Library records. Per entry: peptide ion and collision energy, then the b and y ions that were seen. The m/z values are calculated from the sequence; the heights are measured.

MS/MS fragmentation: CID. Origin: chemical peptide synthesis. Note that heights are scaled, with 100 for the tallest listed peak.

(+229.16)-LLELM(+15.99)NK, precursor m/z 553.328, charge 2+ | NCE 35
261.156 2 y2
343.254 1 b1
456.338 1 b2
521.275 100 y4
585.381 10 b3
698.465 7 b4
845.500 6 b5
959.543 2 b6

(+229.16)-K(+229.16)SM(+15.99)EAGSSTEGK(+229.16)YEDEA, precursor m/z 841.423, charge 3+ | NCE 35
475.773 33 b4++
511.291 17 b5++
539.802 17 b6++
583.318 17 b7++
587.428 17 b1
626.230 17 y5
626.834 33 b8++
677.358 17 b9++
741.879 100 b10++
770.390 67 b11++
924.904 17 y15++
949.019 17 b12++
983.488 17 y6
1040.510 100 y7
1152.585 50 b15++
1169.552 33 y8
1270.600 17 y9
1357.632 17 y10
1501.686 17 y12

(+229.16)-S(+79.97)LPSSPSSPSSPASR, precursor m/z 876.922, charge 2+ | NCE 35
262.151 1 y2
397.169 13 b1
430.241 17 y4
510.253 4 b2
517.273 5 y5
604.305 4 y6
622.299 2 y13++
694.337 1 b4
701.358 35 y7
781.369 3 b5
788.390 12 y8
965.454 2 b7
972.474 53 y10
1052.486 1 b8
1059.506 12 y11
1146.539 4 y12
1149.539 2 b9
1243.591 100 y13
1323.603 2 b11
1356.675 27 y14
1491.693 1 b13

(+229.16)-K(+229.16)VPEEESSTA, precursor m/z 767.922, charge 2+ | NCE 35
494.209 2 y5
521.321 39 b5++
585.842 100 b6++
587.428 46 b1
623.252 4 y6
629.358 64 b7++
672.874 79 b8++
686.497 65 b2
723.398 60 b9++
752.294 1 y7
849.347 26 y8
912.592 12 b4
948.416 8 y9
1041.635 9 b5
1170.677 11 b6
1257.709 6 b7
1344.741 1 b8

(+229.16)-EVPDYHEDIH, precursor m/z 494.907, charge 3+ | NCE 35
156.077 10 y1
269.161 31 y2
325.648 12 y5++
359.213 2 b1
384.188 3 y3
407.180 100 y6++
458.281 8 b2
464.693 2 y7++
513.230 9 y4
550.267 4 b7++
562.754 2 y9++
607.780 68 b8++
650.289 11 y5
664.322 15 b9++
670.361 68 b4
833.424 9 b5